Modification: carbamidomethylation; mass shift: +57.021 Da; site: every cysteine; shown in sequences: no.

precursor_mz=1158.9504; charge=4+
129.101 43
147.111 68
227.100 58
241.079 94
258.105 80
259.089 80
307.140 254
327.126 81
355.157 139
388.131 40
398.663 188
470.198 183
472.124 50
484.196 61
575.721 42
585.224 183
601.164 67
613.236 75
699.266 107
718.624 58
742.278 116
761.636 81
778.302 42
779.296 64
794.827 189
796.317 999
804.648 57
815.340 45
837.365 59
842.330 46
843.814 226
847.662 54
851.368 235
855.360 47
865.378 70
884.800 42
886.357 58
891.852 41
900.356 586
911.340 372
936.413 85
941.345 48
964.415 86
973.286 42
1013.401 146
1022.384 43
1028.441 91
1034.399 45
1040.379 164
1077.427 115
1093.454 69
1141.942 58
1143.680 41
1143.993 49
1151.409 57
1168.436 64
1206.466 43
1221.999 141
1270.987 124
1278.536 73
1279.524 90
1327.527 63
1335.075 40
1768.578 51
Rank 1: SETQHRGS[Phospho]APHSESDLPEQEEEILGS[Phospho]DDDEQEDPNDYCK (confidence 0.50); else SET[Phospho]QHRGSAPHSESDLPEQEEEILGS[Phospho]DDDEQEDPNDYCK (confidence 0.20); else SETQHRGSAPHS[Phospho]ESDLPEQEEEILGS[Phospho]DDDEQEDPNDYCK (confidence 0.15); else SETQHRGSAPHSES[Phospho]DLPEQEEEILGS[Phospho]DDDEQEDPNDYCK (confidence 0.05)
Positional isomers that this scan does not fully resolve.
Neutral mass: 4631.772 Da
Peak identities (best match): 796.317 = y6, 900.356 = b16^2+, 911.340 = y7, 307.140 = y2, 851.368 = b16-98^2+, 843.814 = b15^2+, 794.827 = b15-98^2+, 398.663 = y6^2+, 470.198 = y3, 585.224 = y4, 1040.379 = y8, 1013.401 = b18^2+, 1221.999 = b22-98^2+, 355.157 = internal PEQ, 1270.987 = b22^2+, 742.278 = internal PEQEEE, 1077.427 = b19^2+, 699.266 = y5, 241.079 = internal EE-18, 1028.441 = b19-98^2+, 964.415 = b18-98^2+, 936.413 = b9-98, 327.126 = internal DPN, 761.636 = b20^3+, 258.105 = internal EQ, 259.089 = internal EE, 613.236 = internal PEQEE, 1278.536 = b23-98^2+, 865.378 = b8-98, 147.111 = y1, 1168.436 = y9, 779.296 = y6-17, 1327.527 = b23^2+, 484.196 = internal PEQE, 227.100 = internal PE, 718.624 = b19^3+, 1141.942 = b20^2+, 804.648 = b21^3+, 1151.409 = y9-17, 847.662 = b22^3+, 1768.578 = y15-98, 941.345 = y16-98^2+, 1034.399 = b9, 129.101 = y1-18, 1206.466 = b21^2+, 575.721 = y9-18^2+, 778.302 = y6-18, 884.800 = y15-98^2+, 891.852 = b16-17^2+, 388.131 = internal EEE, 1335.075 = b24-98^2+

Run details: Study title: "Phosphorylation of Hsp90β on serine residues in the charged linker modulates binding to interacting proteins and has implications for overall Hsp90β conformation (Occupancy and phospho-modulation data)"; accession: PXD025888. The sample was taken from Homo sapiens. The instrument in this experiment was Orbitrap Fusion.